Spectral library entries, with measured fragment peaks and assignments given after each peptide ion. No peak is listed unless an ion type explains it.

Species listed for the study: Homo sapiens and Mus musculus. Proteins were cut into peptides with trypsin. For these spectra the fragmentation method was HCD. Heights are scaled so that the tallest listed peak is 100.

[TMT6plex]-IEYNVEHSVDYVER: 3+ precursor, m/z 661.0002
749.402  100.0 [b4]
867.418  77.2 [y7]
566.293  54.2 [y4]
977.512  52.4 [b6]
110.071  49.4 [Imm-H]
472.297  43.9 [b2]
848.470  36.8 [b5]
635.360  36.1 [b3]
1004.477  34.8 [y8]
780.387  29.9 [y6]
175.119  29.6 [y1]
681.319  22.6 [y5]
708.353  17.5 [b10++]
557.790  17.2 [b7++]
502.744  15.7 [y8++]
136.076  14.6 [Imm-Y]
230.170  14.0 [tag ion]
343.255  13.8 [b1]
1133.518  13.6 [y9]
820.475  12.1 [a5]
721.407  11.9 [a4]
493.738  11.5 [y8-H2O++]
225.098  10.4 [internal HS]
601.306  10.0 [b8++]
949.518  9.8 [a6]
592.301  8.9 [b8-H2O++]
267.109  8.2 [internal EH]
315.259  6.7 [a1]
287.135  6.5 [y2-NH3]
654.996  6.4 [precursor-H2O+++]
302.134  5.9 [internal SVD]
249.098  5.8 [internal EH-H2O]
278.114  5.3 [internal YN]
607.365  5.1 [a3]
549.270  4.9 [y4-NH3]
699.348  4.8 [b10-H2O++]
1115.511  4.6 [y9-H2O]
304.162  4.5 [y2]
403.230  4.5 [y3]
378.166  4.5 [internal VDY]
439.193  4.3 [internal HSVD]
986.467  4.3 [y8-H2O]
386.204  3.8 [y3-NH3]
444.302  3.5 [a2]
465.199  3.5 [internal SVDY]
987.459  3.4 [y8-NH3]
158.092  3.2 [y1-NH3]
960.481  3.0 [b6-NH3]
279.097  3.0 [internal DY]
229.118  2.8 [internal VE]
664.294  2.7 [y5-NH3]
Match confidence: secure

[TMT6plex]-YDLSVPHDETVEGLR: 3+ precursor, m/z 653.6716
708.376  100.0 [b4]
918.451  67.3 [y8]
807.443  47.2 [b5]
508.260  35.9 [b2]
690.365  35.7 [b4-H2O]
528.259  30.0 [y9++]
235.118  29.8 [internal PH]
621.346  28.8 [b3]
803.424  28.7 [y7]
1055.509  26.8 [y9]
1152.562  25.8 [y10]
230.170  24.9 [tag ion]
345.224  19.2 [y3]
779.449  18.6 [a5]
576.786  18.4 [y10++]
674.383  18.4 [y6]
175.119  16.9 [y1]
207.123  16.0 [internal PH-CO]
789.432  15.9 [b5-H2O]
110.071  14.9 [Imm-H]
680.380  10.4 [a4]
350.145  8.6 [internal PHD]
253.092  7.8 [internal HD]
573.336  6.6 [y5]
785.420  6.2 [y7-H2O]
593.351  6.1 [a3]
684.834  5.2 [b10-H2O++]
158.092  4.8 [y1-NH3]
393.231  4.7 [b1]
578.798  4.6 [b8++]
474.264  4.4 [y4]
900.437  4.3 [y8-H2O]
136.075  3.9 [Imm-Y]
643.311  3.7 [b9++]
479.188  3.7 [internal PHDE]
519.254  3.4 [y9-H2O++]
693.842  3.1 [b10++]
Match confidence: secure

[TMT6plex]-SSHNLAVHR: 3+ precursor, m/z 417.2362
110.071  100.0 [Imm-H]
404.234  89.3 [b2]
328.171  89.1 [b4++]
175.119  75.9 [y1]
482.282  64.2 [y4]
271.150  62.7 [b3++]
230.170  53.9 [tag ion]
541.292  53.2 [b3]
411.245  36.3 [y3]
317.202  29.3 [b1]
595.366  27.4 [y5]
513.297  26.7 [a3]
295.151  26.2 [y2-NH3]
312.178  23.5 [y2]
376.239  23.3 [a2]
386.223  19.7 [b2-H2O]
709.407  15.7 [y6]
158.092  11.3 [y1-NH3]
200.139  11.1 [internal NL-CO]
237.134  10.7 [internal VH]
692.382  8.7 [y6-NH3]
465.256  7.9 [y4-NH3]
655.334  7.8 [b4]
394.219  7.7 [y3-NH3]
308.171  7.6 [internal AVH]
384.715  6.4 [b5++]
289.207  6.3 [a1]
228.135  5.8 [internal NL]
319.166  4.8 [b4-H2O++]
Match confidence: secure

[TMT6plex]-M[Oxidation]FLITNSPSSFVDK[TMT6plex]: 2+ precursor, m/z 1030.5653
376.275  100.0 [y1]
998.561  74.5 [precursor-CH4SO++]
230.169  67.1 [tag ion]
573.358  54.5 [b3-CH4SO]
1008.558  39.3 [y7]
1310.684  33.7 [y10]
686.447  27.6 [b4-CH4SO]
988.565  25.1 [b7-CH4SO]
491.302  24.7 [y2]
460.275  22.3 [b2-CH4SO]
901.539  21.4 [b6-CH4SO]
637.355  20.9 [b3]
1209.638  19.6 [y9]
1095.598  17.6 [y8]
787.493  13.7 [b5-CH4SO]
524.273  13.3 [b2]
377.205  11.8 [b1]
824.465  11.1 [y5]
750.443  10.1 [b4]
590.363  9.3 [y3]
120.080  5.4 [Imm-F]
Match confidence: probable

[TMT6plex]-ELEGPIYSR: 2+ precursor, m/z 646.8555
658.360  100.0 [b4]
692.372  74.3 [y6]
230.170  67.7 [tag ion]
175.119  61.7 [y1]
868.495  61.6 [b6]
359.213  60.9 [b1]
601.339  44.3 [b3]
934.497  42.6 [y8]
840.500  41.9 [a6]
136.076  37.2 [Imm-Y]
472.296  33.2 [b2]
331.218  30.2 [a1]
245.124  23.8 [y2-NH3]
408.187  22.9 [y3-NH3]
637.850  22.0 [precursor-H2O++]
821.413  20.3 [y7]
158.092  16.6 [y1-NH3]
755.412  14.1 [b5]
573.343  13.0 [a3]
262.151  12.7 [y2]
1031.558  12.1 [b7]
444.301  11.6 [a2]
425.215  11.4 [y3]
635.349  9.7 [y5]
251.103  8.3 [internal YS]
675.345  8.2 [y6-NH3]
268.165  7.1 [internal GPI]
183.149  6.8 [internal PI-CO]
155.082  5.4 [internal GP]
1003.560  5.4 [a7]
223.108  4.9 [internal YS-CO]
112.087  4.7 [Imm-R-NH3]
674.367  4.3 [y6-H2O]
211.144  3.7 [internal PI]
Match confidence: secure